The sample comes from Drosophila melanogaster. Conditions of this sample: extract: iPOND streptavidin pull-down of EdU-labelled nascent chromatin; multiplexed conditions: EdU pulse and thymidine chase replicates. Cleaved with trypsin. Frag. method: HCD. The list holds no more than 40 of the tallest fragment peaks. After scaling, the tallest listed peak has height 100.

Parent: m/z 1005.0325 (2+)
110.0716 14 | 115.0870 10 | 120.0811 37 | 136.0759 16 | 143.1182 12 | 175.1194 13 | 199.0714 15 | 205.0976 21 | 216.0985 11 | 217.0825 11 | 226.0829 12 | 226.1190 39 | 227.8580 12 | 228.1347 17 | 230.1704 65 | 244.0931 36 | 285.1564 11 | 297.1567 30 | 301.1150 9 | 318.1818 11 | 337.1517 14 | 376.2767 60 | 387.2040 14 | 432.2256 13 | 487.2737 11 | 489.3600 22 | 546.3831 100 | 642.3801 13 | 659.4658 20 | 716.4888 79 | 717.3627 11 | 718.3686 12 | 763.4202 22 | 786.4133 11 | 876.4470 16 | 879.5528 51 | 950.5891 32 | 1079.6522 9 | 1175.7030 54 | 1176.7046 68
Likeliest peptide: FGLNEGSEPQAYGIGLK(+229.16)
ID confidence: 99%
Modifications: a TMT 6/10/11-plex tag on K17
Chemical formula: C88[13C]4H142N21[15N]O28
Theoretical neutral mass: 2008.0468 Da
Error: +1.8 ppm
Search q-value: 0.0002
Neutral mass: 2008.050 Da
Interpreted peaks:
120.0811,immonium F
136.0759,immonium Y
199.0714,internal SE-H2O
205.0976,b2
216.0985,internal NE-CO
217.0825,internal SE
226.0829,internal NE-H2O
226.1190,internal PQ
228.1347,internal LN
230.1704,cleaved tag
244.0931,internal NE
285.1564,internal GLN
297.1567,internal PQA
301.1150,internal NEG
318.1818,b3
376.2767,y1
432.2256,b4
489.3600,y2
546.3831,y3
659.4658,y4
716.4888,y5
879.5528,y6
950.5891,y7
1175.7030,y9
1176.7046,y9 isotope